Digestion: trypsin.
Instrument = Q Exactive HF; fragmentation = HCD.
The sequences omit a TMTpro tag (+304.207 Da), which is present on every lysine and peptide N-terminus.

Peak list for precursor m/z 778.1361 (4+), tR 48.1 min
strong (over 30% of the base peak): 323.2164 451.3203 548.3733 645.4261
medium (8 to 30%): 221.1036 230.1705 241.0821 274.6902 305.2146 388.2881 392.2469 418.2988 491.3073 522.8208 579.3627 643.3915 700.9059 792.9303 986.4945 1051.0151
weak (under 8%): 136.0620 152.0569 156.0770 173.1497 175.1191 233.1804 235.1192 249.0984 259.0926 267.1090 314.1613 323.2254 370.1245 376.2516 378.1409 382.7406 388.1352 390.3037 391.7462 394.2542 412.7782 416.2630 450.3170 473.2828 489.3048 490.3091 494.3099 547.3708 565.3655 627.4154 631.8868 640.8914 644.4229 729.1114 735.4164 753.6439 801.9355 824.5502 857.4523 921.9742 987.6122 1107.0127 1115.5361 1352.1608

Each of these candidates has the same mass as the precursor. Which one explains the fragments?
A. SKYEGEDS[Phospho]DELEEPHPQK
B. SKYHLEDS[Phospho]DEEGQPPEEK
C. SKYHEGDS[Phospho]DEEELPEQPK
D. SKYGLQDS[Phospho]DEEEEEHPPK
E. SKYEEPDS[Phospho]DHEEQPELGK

It's D: SKYGLQDS[Phospho]DEEEEEHPPK.

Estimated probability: 99%
Interpreted peaks:
* 451.32 = y(1)
* 645.43 = y(3)
* 548.37 = y(2)
* 323.22 = y(3)^2
* 274.69 = y(2)^2
* 305.21 = cleaved tag
* 700.91 = b(7)^2
* 792.93 = b(9)-H3PO4^2
* 579.36 = b(5)^2
* 643.39 = b(6)^2
* 522.82 = b(4)^2
* 241.08 = internal EE-H2O
* 392.25 = b(1)
* 1051.02 = b(13)-H3PO4^2
* 986.49 = b(12)-H3PO4^2
* 235.12 = internal HP
* 857.45 = b(10)-H3PO4^2
* 249.10 = internal EH-H2O
* 921.97 = b(11)-H3PO4^2
* 267.11 = internal EH
* 259.09 = internal EE
* 1115.54 = b(14)-H3PO4^2
* 735.42 = b(8)-H3PO4^2
* 494.31 = b(3)^2
* 627.42 = y(3)-H2O
* 391.75 = y(4)^2
* 412.78 = b(2)^2
* 987.61 = b(3)
* 370.12 = internal EEE-H2O
* 388.14 = internal EEE
* 824.55 = b(2)
* 753.64 = prec-H3PO4^4